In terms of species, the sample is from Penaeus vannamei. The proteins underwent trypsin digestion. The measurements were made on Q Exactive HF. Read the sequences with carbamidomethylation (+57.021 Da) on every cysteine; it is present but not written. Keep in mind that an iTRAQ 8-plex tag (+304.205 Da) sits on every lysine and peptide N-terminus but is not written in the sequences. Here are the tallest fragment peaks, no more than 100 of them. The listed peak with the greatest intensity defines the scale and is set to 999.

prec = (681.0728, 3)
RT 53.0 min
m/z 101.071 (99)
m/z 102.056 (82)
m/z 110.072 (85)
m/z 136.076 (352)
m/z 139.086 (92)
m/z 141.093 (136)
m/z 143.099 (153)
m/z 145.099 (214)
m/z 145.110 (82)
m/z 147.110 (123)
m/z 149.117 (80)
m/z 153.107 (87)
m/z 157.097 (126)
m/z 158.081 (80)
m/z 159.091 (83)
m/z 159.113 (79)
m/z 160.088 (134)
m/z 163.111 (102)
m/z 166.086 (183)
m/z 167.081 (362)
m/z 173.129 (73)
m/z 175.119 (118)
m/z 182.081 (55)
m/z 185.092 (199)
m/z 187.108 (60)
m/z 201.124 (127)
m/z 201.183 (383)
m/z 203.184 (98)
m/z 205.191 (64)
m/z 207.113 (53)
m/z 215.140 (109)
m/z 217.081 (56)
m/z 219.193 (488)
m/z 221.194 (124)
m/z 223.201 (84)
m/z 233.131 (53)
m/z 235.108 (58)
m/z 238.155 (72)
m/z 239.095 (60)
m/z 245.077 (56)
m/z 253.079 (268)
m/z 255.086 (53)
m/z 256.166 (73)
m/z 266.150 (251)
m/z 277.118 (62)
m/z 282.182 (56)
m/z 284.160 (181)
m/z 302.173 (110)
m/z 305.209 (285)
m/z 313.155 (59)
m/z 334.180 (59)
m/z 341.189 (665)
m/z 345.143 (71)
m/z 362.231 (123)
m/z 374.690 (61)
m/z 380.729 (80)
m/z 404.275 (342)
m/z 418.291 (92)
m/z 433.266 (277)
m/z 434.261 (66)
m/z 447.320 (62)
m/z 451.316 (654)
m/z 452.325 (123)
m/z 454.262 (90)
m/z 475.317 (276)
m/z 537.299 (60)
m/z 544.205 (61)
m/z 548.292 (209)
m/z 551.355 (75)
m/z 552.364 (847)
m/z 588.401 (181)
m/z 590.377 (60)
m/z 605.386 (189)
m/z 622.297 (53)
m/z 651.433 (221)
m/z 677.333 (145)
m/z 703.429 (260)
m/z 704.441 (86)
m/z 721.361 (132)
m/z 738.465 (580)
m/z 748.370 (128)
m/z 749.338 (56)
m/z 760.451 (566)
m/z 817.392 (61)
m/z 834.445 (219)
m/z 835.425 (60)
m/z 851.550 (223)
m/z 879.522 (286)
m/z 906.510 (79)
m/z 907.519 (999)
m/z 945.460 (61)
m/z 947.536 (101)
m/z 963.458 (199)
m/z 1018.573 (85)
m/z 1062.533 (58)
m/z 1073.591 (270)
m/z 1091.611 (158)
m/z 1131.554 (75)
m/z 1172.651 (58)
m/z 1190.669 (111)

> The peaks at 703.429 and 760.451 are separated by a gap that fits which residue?
That is a gap of 57.022, so it matches glycine (G) (residue mass 57.021).

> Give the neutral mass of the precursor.
Evaluating 3 × (m/z − 1.00728) gives 2040.197 Da.

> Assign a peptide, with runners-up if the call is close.
GLIDGFPSVISVTK
Reliability: 0.99

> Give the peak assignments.
internal-PSV-H2O (266.15); internal-PSV (284.16); b1 (362.23); a2 (447.32); y1 (451.32); b2 (475.32); y2 (552.36); b3 (588.40); y3 (651.43); b4 (703.43); y4 (738.47); b5 (760.45); y5 (851.55); a6 (879.52); b6 (907.52); b8-H2O (1073.59); b8 (1091.61); b9-H2O (1172.65); b9 (1190.67)